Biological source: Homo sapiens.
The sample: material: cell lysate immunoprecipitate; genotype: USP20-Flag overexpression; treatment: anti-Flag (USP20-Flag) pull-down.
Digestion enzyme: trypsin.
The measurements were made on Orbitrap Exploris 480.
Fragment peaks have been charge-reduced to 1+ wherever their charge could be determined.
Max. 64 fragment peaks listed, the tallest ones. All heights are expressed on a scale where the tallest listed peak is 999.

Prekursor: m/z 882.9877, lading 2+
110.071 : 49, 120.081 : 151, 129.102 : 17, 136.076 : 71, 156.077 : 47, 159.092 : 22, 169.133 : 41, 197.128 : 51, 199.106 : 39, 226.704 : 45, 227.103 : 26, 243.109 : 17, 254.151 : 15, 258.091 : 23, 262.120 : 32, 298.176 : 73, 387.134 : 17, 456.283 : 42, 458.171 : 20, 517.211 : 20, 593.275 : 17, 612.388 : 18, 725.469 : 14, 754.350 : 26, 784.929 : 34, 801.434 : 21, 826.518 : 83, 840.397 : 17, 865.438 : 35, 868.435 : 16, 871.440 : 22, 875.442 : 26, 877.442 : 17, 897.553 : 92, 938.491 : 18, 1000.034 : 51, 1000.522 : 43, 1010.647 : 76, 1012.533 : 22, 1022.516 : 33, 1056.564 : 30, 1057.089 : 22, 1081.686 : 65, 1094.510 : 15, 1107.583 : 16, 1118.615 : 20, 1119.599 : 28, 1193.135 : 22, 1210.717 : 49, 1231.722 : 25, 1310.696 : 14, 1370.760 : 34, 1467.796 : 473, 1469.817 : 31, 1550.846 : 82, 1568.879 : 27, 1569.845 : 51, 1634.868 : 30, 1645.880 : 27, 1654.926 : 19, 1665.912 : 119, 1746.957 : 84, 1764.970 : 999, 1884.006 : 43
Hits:
#1 VPTPC[Carbamidomethyl]EALATLRPVQL, confident
Formula: C78H133N21O23S
Mass error: +0.3 ppm
Bond coverage: 12 of 15
From protein: E3 ubiquitin-protein ligase HERC2 (HERC2, O95714)
Residues: 3975-3990
Organism: Homo sapiens
Peptide ends: one end was not made by the enzyme
Order not shown by the fragments: P13-L16
Peak annotations:
110.071 : 49 "unknown", 120.081 : 151 "unknown", 129.102 : 17 "unknown", 136.076 : 71 "unknown", 156.077 : 47 "unknown", 159.092 : 22 "unknown", 169.133 : 41 "a2", 197.128 : 51 "b2", 199.106 : 39 "unknown", 226.704 : 45 "unknown", 227.103 : 26 "unknown", 243.109 : 17 "unknown", 254.151 : 15 "unknown", 258.091 : 23 "unknown", 262.120 : 32 "unknown", 298.176 : 73 "b3", 387.134 : 17 "int(PC[Carbamidomethyl]E)", 456.283 : 42 "y4", 458.171 : 20 "int(PC[Carbamidomethyl]EA)", 517.211 : 20 "unknown", 593.275 : 17 "unknown", 612.388 : 18 "y5", 725.469 : 14 "y6", 754.350 : 26 "unknown", 784.929 : 34 "y14++", 801.434 : 21 "unknown", 826.518 : 83 "y7", 840.397 : 17 "unknown", 865.438 : 35 "unknown", 868.435 : 16 "b8", 871.440 : 22 "unknown", 875.442 : 26 "unknown", 877.442 : 17 "unknown", 897.553 : 92 "y8", 938.491 : 18 "unknown", 1000.034 : 51 "unknown", 1000.522 : 43 "unknown", 1010.647 : 76 "y9", 1012.533 : 22 "unknown", 1022.516 : 33 "b10-H2O", 1056.564 : 30 "unknown", 1057.089 : 22 "unknown", 1081.686 : 65 "y10", 1094.510 : 15 "unknown", 1107.583 : 16 "unknown", 1118.615 : 20 "unknown", 1119.599 : 28 "unknown", 1193.135 : 22 "unknown", 1210.717 : 49 "y11", 1231.722 : 25 "unknown", 1310.696 : 14 "unknown", 1370.760 : 34 "y12", 1467.796 : 473 "y13", 1469.817 : 31 "unknown", 1550.846 : 82 "y14-H2O", 1568.879 : 27 "unknown", 1569.845 : 51 "unknown", 1634.868 : 30 "unknown", 1645.880 : 27 "unknown", 1654.926 : 19 "unknown", 1665.912 : 119 "y15", 1746.957 : 84 "unknown", 1764.970 : 999 "p", 1884.006 : 43 "unknown"